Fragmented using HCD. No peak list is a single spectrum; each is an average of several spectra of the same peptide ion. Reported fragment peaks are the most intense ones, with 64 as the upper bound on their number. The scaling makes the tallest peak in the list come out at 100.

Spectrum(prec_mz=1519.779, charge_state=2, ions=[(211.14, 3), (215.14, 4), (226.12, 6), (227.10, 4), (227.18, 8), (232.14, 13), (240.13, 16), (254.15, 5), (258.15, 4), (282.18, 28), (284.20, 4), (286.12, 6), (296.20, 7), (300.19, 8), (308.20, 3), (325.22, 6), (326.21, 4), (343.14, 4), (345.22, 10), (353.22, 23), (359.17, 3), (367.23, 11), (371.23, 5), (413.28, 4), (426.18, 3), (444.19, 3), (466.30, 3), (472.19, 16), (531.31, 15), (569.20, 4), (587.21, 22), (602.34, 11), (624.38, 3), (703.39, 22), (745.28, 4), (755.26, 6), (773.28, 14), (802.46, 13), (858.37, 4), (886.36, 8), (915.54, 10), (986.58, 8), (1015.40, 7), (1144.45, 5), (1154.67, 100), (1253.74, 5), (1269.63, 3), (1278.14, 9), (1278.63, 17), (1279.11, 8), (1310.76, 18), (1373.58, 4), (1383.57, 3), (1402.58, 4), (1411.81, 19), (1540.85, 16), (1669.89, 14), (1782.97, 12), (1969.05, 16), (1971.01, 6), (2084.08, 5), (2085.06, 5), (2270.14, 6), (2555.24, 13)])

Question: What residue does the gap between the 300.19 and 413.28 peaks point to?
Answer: Between the peaks lies a gap of 113.09, matching leucine or isoleucine (L/I), for which the residue mass is 113.08.

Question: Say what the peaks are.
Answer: [(226.12, "internal APG"), (227.18, "internal IL"), (232.14, "y2"), (240.13, "internal PAA"), (254.15, "internal GVP"), (258.15, "internal TGV"), (282.18, "b3-H2O"), (284.20, "internal ALV"), (286.12, "internal PGM"), (300.19, "b3"), (343.14, "internal PGMG"), (345.22, "y3"), (353.22, "internal PAAL"), (359.17, "internal TAW"), (413.28, "b4"), (466.30, "b5-H2O"), (472.19, "internal PGMGE"), (531.31, "y4"), (587.21, "internal PGMGED"), (602.34, "y5"), (703.39, "y6"), (802.46, "y7"), (915.54, "y8"), (986.58, "y9"), (1154.67, "y11"), (1253.74, "y12"), (1310.76, "y13"), (1411.81, "y14"), (1540.85, "y15"), (1669.89, "y16"), (1782.97, "y17"), (1969.05, "y19"), (2084.08, "y20"), (2085.06, "y20 13C"), (2270.14, "y22"), (2555.24, "y25")]

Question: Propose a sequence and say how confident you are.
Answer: VSILAPGMGEDGELEETGVPAALVTAWLGR
Match probability: 0.99

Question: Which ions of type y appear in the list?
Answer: y2, y3, y4, y5, y6, y7, y8, y9, y11, y12, y13, y14, y15, y16, y17, y19, y20, y22 and y25.